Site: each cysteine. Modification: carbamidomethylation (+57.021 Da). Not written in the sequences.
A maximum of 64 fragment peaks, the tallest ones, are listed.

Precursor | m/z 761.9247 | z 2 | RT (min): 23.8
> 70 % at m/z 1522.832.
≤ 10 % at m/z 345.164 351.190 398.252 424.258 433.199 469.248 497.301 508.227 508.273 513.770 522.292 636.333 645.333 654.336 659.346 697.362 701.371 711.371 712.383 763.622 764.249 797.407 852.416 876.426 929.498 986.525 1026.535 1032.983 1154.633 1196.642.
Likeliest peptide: VVQGLPIDGPSRER
Assignment confidence: 90%
Other possibilities: n/a
Precursor mass error: +5.6 ppm
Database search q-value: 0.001
Neutral mass: 1521.835 Da
Labelled peaks: 701.371 (y6), 1026.535 (y9), 513.770 (y9^2+), 1196.642 (y11), 712.383 (y13^2+), 654.336 (y12-17^2+), 1522.832 (precursor)

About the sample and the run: The sample under study is from Chlamydomonas reinhardtii. Experimental condition: material: purified mitochondria; extract: immunoprecipitation eluate. The protease used was trypsin. What were the spectra measured on? Q Exactive.